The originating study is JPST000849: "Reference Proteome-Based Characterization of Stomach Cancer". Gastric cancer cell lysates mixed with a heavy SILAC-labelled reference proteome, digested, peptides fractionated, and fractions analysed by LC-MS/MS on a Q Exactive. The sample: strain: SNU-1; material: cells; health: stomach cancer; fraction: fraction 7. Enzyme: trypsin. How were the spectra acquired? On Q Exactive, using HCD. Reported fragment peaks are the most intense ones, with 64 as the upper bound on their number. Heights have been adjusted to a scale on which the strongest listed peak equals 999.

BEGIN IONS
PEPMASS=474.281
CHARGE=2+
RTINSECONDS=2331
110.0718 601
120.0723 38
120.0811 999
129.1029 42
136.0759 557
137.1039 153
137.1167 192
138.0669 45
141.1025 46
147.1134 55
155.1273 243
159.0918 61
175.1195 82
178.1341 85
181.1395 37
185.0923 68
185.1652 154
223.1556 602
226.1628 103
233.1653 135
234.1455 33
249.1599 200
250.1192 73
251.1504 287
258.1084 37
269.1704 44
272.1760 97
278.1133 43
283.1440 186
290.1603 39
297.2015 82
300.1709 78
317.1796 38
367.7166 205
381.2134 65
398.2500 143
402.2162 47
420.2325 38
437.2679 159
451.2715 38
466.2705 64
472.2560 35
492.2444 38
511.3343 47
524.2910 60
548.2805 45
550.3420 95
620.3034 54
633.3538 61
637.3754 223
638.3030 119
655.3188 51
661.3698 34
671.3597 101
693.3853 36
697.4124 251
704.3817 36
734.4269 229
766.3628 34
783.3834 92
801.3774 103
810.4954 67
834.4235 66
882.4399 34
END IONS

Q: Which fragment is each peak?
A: 155.13 = y1 +K[Label:13C(6)15N(2)], 226.16 = y2 +A, 297.20 = y3 +A, 398.25 = y4 +T, 511.33 = y5 +I, 697.41 = y6 +W, 810.50 = y7 +I, 251.15 = b2 +HI, 137.12 = y1-H2O, 633.35 = b5-H2O, 317.18 = b5-H2O++, 704.38 = b6-H2O, 223.16 = a2, 472.26 = int(WITA), 110.07 = imm. H, 159.09 = imm. W

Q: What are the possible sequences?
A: {"HIWITAAK[Label:13C(6)15N(2)]": "very strong"}

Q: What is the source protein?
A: Pre-mRNA-processing factor 6 (PRPF6, O94906), residues 465 to 472.

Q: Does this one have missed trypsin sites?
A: No missed cleavages.